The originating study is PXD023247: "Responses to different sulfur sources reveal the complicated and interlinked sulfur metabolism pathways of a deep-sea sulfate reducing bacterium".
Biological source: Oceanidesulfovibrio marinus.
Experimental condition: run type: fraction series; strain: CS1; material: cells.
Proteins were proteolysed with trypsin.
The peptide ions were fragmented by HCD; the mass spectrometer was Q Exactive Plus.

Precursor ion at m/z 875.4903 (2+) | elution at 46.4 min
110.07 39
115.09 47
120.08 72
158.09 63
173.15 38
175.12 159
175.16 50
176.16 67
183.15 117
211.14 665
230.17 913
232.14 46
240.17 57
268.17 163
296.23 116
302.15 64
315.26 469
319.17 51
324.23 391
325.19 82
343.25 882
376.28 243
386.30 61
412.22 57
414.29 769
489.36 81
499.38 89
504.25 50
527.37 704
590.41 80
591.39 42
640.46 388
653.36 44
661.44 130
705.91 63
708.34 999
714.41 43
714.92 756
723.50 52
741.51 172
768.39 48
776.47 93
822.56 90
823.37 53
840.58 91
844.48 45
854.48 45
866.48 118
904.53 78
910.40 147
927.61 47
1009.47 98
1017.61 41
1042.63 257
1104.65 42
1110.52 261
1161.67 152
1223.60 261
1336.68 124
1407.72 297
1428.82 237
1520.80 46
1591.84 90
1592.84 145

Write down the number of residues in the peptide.
15 residues long.

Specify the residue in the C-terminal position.
The residue is arginine (R).

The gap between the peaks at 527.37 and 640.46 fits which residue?
The gap equals 113.09 and corresponds to leucine or isoleucine (L/I), which has a residue mass of 113.08.

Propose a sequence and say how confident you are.
  (+229.16)-IAIITVSDGFGQSGR, probability 0.99

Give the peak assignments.
120.08  imm(F)
158.09  y1-NH3
175.12  y1
230.17  cleaved tag
232.14  y2
302.15  y3-NH3
315.26  a1
319.17  y3
343.25  b1
386.30  a2
414.29  b2
499.38  a3
504.25  y5
527.37  b3
640.46  b4
708.34  y7
723.50  b5-H2O
741.51  b5
822.56  b6-H2O
823.37  y8
840.58  b6
866.48  precursor-H2O++
910.40  y9
927.61  b7
1009.47  y10
1042.63  b8
1110.52  y11
1223.60  y12
1336.68  y13
1407.72  y14

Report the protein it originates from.
ABC transporter substrate-binding protein (E8L03_09810, A0ABX6NF42), residues 168 to 182; the same sequence is also encoded elsewhere (other genes: 1).